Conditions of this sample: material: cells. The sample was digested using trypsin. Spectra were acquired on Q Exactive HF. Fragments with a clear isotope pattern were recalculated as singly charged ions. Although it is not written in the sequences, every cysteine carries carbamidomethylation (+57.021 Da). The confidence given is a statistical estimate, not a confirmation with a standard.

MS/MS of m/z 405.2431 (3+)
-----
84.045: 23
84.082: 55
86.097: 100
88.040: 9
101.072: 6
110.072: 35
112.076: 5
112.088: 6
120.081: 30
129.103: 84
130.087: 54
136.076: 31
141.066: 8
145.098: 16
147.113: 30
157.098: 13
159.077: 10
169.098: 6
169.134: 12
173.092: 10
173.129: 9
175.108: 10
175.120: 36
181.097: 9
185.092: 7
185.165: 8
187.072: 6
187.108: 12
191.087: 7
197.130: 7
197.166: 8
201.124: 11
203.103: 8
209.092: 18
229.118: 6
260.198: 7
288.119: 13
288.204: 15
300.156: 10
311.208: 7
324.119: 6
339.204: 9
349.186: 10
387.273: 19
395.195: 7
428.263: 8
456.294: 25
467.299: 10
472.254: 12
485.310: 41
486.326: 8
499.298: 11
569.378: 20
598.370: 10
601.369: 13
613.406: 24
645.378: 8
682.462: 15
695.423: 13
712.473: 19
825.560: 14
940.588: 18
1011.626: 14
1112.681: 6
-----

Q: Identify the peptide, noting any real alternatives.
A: TTADLVKPAGLK
Certainty: confident, 99%

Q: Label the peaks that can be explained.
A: {"K-NH3 immonium": 84.082, "L/I immonium": 86.097, "D immonium": 88.040, "y1-H2O": 129.103, "y1-NH3": 130.087, "y1": 147.113, "a2": 175.108, "b2-H2O": 185.092, "b2": 203.103, "y2": 260.198, "int TAD": 288.119, "int ADL": 300.156, "int PAGL": 339.204, "y5": 485.310, "y6": 613.406, "y7": 712.473, "y8": 825.560, "y9": 940.588, "y10": 1011.626, "y11": 1112.681}

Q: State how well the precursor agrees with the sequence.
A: The calculated m/z equals 405.2432; accordingly, the error equals -0.3 ppm.

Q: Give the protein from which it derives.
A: glycerophosphodiester phosphodiesterase (glpQ3, A0ABY3ZBL2), residues 268 to 279.